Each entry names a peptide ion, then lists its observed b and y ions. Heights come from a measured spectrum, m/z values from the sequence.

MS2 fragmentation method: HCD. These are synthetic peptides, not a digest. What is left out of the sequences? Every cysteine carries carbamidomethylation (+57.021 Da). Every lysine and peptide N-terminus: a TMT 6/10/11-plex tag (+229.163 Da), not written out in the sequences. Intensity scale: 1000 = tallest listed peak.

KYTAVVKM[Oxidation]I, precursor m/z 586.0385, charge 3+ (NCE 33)
132.102: 20 y1
279.137: 80 y2
294.218: 270 b1++
375.749: 280 b2++
417.770: 20 y5++
426.273: 560 b3++
461.792: 610 b4++
511.326: 1000 b5++
560.860: 860 b6++
587.428: 40 b1
636.395: 270 y3
735.464: 240 y4
739.489: 120 b7++
834.532: 90 y5
905.569: 80 y6
922.576: 50 b4
1006.617: 50 y7
1021.645: 70 b5
1120.713: 50 b6
1169.680: 40 y8

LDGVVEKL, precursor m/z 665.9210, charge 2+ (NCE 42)
343.254: 450 b1
458.281: 1000 b2
489.360: 450 y2
515.303: 500 b3
600.374: 130 b7++
614.371: 560 b4
618.402: 300 y3
713.440: 370 b5
717.471: 270 y4
816.539: 60 y5
842.482: 270 b6
873.561: 370 y6
988.588: 280 y7

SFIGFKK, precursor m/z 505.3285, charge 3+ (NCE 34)
317.202: 610 b1
367.270: 150 y2++
376.276: 510 y1
440.805: 200 y3++
464.271: 520 b2
469.315: 1000 y4++
525.857: 850 y5++
569.855: 290 b6++
577.355: 330 b3
599.392: 930 y6++
634.376: 180 b4
733.534: 60 y2
781.445: 100 b5
937.624: 120 y4

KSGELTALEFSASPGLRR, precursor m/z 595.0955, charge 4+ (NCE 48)
175.119: 600 y1
294.218: 50 b1++
299.693: 160 y5++
331.220: 10 y2
337.734: 30 b2++
343.209: 50 y6++
366.244: 80 b3++
378.727: 20 y7++
422.243: 30 y8++
430.766: 830 b4++
487.308: 500 b5++
495.778: 50 y9++
501.326: 30 y4
537.832: 1000 b6++
573.350: 880 b7++
587.428: 50 b1
598.378: 110 y5
629.892: 190 b8++
652.359: 20 y12++
685.410: 40 y6
694.414: 120 b9++
756.448: 30 y7
843.480: 30 y8
860.524: 80 b4
990.548: 30 y9
1074.656: 40 b6
1145.693: 40 b7
1232.675: 10 y11

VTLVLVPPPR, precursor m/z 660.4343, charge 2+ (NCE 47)
175.119: 270 y1
272.172: 190 y2
329.239: 440 b1
369.224: 270 y3
389.253: 20 y7++
430.286: 510 b2
466.277: 1000 y4
543.370: 740 b3
565.346: 90 y5
642.439: 950 b4
678.430: 70 y6
755.523: 540 b5
777.498: 60 y7
854.591: 100 b6
890.582: 40 y8
991.630: 70 y9

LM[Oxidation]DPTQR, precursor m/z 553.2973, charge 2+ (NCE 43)
175.119: 210 y1
303.178: 30 y2
343.254: 110 b1
404.225: 10 y3
490.290: 10 b2
501.278: 1000 y4
605.317: 70 b3
616.305: 10 y5

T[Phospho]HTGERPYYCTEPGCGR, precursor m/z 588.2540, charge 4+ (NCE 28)
175.119: 10 y1
232.140: 20 y2
273.626: 390 y5++
274.625: 50 b2++
325.149: 20 b3++
392.171: 20 y3
411.184: 20 b1
417.862: 10 b8+++
449.193: 100 y4
472.217: 40 b9+++
525.560: 70 b10+++
546.245: 1000 y5
548.243: 90 b2
559.243: 50 b11+++
602.257: 20 b12+++
626.290: 50 b8++
675.288: 60 y6
707.821: 110 b9++
776.336: 50 y7
787.837: 90 b10++
838.360: 40 b11++
851.359: 50 y14++
901.883: 10 y15++
902.882: 70 b12++

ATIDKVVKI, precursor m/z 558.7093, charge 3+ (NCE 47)
301.207: 690 b1
402.255: 610 b2
489.360: 520 y2
494.316: 380 b5++
515.339: 240 b3
522.881: 280 y5++
543.850: 270 b6++
580.394: 80 y6++
588.428: 440 y3
593.384: 130 b7++
630.366: 1000 b4
636.936: 40 y7++
687.497: 140 y4
987.624: 30 b5
1086.692: 20 b6

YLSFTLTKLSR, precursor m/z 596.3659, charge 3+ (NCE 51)
175.119: 760 y1
262.151: 130 y2
375.235: 100 y3
393.234: 1000 b1
417.274: 30 y5++
506.318: 610 b2
593.350: 880 b3
641.390: 30 y9++
732.493: 40 y4
740.418: 270 b4
833.541: 70 y5
841.466: 220 b5
946.625: 40 y6
954.550: 30 b6
1047.672: 50 y7
1055.597: 30 b7
1194.741: 40 y8
1281.773: 40 y9
1394.857: 40 y10